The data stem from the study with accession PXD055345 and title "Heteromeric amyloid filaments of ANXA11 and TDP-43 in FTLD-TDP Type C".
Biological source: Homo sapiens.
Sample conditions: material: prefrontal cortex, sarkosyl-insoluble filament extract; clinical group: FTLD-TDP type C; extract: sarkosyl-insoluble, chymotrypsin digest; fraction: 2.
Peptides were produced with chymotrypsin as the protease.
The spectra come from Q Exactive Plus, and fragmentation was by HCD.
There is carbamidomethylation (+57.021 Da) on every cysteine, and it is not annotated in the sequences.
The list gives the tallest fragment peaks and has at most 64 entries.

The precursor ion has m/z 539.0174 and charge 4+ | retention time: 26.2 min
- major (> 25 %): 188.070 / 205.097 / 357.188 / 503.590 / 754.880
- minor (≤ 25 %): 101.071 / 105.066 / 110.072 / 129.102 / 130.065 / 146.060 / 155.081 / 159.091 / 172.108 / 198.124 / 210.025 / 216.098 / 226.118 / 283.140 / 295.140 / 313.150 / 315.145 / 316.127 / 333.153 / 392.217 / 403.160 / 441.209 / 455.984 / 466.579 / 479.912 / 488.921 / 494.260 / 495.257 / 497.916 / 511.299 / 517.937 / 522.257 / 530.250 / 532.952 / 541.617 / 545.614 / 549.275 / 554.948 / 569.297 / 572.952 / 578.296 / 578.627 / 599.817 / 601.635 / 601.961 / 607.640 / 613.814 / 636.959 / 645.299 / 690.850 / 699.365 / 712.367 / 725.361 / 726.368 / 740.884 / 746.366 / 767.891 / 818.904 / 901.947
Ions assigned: y1 +W at 205.097, y2 +Q at 333.153, y6 at 645.299, b3 +RAE at 357.188, b6 +PRD at 725.361, b10^2 at 578.296, b11^2 +A at 613.814, b13^2 +PG at 690.850, b14^2 +Q at 754.880, b14^3 at 503.590, b16^3 +PG at 554.948, b17^3 +A at 578.627, b18^3 +S at 607.640, y2-H2O at 315.145, y2-NH3 at 316.127, y3-NH3 at 403.160, b10-H2O^2 at 569.297, b14-NH3^2 at 746.366, b18-H2O^2 at 901.947, internal PG at 155.081, internal QP-CO at 198.124, internal SQ at 216.098, internal QP at 226.118, internal PGQ at 283.140, internal PGAS at 313.150, internal PGASQ at 441.209, immonium Q at 101.071, immonium W at 159.091
Sequence: RAEPRDSKSQAPGQPGASQW
ID confidence: 99%
Other possibilities: none found
Formula: C90H141N31O31
Theoretical neutral mass: 2152.0410 Da
Error: -0.2 ppm
Intensity explained: 57%
Cleavages seen: 10 of 19
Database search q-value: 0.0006
Organism: Homo sapiens
Order taken from the database: R1-E3, P4-D6, S7-Q10, P12-G13, P15-G16